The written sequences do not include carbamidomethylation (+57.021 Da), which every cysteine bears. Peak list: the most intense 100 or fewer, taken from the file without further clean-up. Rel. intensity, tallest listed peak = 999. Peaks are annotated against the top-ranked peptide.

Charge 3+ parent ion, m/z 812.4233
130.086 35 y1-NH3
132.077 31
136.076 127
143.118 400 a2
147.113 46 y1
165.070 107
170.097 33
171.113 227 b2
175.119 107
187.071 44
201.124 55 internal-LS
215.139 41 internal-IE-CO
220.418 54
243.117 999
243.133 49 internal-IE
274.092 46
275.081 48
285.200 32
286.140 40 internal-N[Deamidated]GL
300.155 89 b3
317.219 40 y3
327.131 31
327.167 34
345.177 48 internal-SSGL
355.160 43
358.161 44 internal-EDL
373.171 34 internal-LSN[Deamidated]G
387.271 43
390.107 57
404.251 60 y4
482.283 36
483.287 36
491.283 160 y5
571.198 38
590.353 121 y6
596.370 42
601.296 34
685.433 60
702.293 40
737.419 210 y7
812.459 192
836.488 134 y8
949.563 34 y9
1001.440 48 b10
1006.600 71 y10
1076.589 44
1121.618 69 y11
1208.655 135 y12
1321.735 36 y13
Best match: GIEAGSEDLEILSN[Deamidated]GLVFVSSGLK
Assignment confidence: 99%
Elemental formula: C107H175N25O39
Calculated monoisotopic mass: 2434.2479 Da
Precursor error: +0.1 ppm
Bond coverage: 15 of 23
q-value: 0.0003
Protein: Paraoxonase (PON1, A0A9L0T0M3)
Organism: Equus caballus
Observed mass: 2434.248 Da
Residues the ladder does not order: G1-I2, A4-E10, G22-L23

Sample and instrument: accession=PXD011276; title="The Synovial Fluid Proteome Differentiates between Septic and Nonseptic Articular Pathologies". The specimen is from Equus caballus. Sample conditions: material: synovial fluid; health: osteoarthritis; extract: ProteoMiner low-abundance protein enrichment, on-bead tryptic digest. The proteins were cleaved with trypsin. The measurements were made on Q Exactive.